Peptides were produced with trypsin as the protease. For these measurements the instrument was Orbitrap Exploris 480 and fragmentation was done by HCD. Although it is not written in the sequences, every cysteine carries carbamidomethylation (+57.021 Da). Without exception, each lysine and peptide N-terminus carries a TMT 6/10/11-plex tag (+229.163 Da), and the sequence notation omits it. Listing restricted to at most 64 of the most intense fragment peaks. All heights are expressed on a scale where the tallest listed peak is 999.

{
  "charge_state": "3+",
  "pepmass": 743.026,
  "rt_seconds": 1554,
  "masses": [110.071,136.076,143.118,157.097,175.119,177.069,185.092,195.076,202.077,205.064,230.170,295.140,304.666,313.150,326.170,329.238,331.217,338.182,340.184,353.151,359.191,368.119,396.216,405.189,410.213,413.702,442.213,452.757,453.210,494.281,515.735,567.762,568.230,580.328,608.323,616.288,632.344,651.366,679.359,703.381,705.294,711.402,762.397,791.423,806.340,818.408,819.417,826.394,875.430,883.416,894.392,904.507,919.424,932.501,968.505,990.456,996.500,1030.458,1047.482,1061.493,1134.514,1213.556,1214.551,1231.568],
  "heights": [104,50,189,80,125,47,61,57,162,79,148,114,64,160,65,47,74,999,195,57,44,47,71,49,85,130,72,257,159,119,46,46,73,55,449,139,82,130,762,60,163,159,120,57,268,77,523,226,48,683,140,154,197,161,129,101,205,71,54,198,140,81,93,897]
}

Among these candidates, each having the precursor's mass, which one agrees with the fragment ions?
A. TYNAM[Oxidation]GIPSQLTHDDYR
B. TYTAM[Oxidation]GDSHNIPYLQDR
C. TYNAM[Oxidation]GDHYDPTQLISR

The answer is A, TYNAM[Oxidation]GIPSQLTHDDYR.

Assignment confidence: 99%
Labelled peaks: y1 +R 175.12; y2 +Y 338.18; y3 +D 453.21; y4 +D 568.23; y5 +H 705.29; y5++ 353.15; y6 +T 806.34; y7 +L 919.42; y8 +Q 1047.48; y9 +S 1134.51; y9++ 567.76; y10 +P 1231.57; y10++ 616.29; b1 +T 331.22; b2 +Y 494.28; b3 +N 608.32; b4 +A 679.36; b5 +M[Oxidation] 826.39; b6 +G 883.42; b7 +I 996.50; y8-NH3 1030.46; y8-NH3++ 515.74; y10-H2O 1213.56; y10-NH3 1214.55; b5-CH4SO 762.40; b6-CH4SO 819.42; b7-CH4SO 932.50; a3 580.33; a4 651.37; a7 968.51; internal-PS-CO 157.10; internal-M[Oxidation]G-CO 177.07; internal-PS 185.09; internal-M[Oxidation]G 205.06; internal-PSQ-H2O 295.14; internal-PSQ 313.15; internal-HDD 368.12; imm. H 110.07; imm. Y 136.08; whole tag 230.17